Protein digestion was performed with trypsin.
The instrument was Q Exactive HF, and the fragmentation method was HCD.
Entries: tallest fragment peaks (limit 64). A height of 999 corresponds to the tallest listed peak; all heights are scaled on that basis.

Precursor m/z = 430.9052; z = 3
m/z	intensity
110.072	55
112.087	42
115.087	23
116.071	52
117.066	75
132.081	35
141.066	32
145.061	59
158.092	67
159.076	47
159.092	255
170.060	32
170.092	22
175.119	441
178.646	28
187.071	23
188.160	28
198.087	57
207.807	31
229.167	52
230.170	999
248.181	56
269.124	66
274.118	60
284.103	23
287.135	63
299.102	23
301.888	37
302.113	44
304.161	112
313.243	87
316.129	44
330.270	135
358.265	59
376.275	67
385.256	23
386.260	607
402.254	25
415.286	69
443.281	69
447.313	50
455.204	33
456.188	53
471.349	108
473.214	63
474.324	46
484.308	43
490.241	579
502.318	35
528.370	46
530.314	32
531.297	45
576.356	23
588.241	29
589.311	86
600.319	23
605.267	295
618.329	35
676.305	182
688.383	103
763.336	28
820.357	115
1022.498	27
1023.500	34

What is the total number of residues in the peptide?
Residues: 9.

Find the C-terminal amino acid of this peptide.
Arginine, symbol R.

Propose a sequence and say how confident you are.
1) LK[+229.1629]GSADWER (99%)

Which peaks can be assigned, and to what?
| m/z | ion |
|---|---|
| 112.087 | Imm-R-NH3 |
| 158.092 | y1-NH3 |
| 159.092 | Imm-W |
| 175.119 | y1 |
| 230.170 | cleaved tag |
| 287.135 | y2-NH3 |
| 304.161 | y2 |
| 471.349 | b2 |
| 473.214 | y3-NH3 |
| 484.308 | internal K[+229.1629]GS-H2O |
| 490.241 | y3 |
| 502.318 | internal K[+229.1629]GS |
| 528.370 | b3 |
| 588.241 | y4-NH3 |
| 589.311 | y8 2+ |
| 605.267 | y4 |
| 676.305 | y5 |
| 763.336 | y6 |
| 820.357 | y7 |

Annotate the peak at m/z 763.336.
m/z 763.336 is labelled y6, which refers to the last 6 residues (SADWER), charge 1+.

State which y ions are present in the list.
y1, y2, y3, y4, y5, y6, y7 and y8.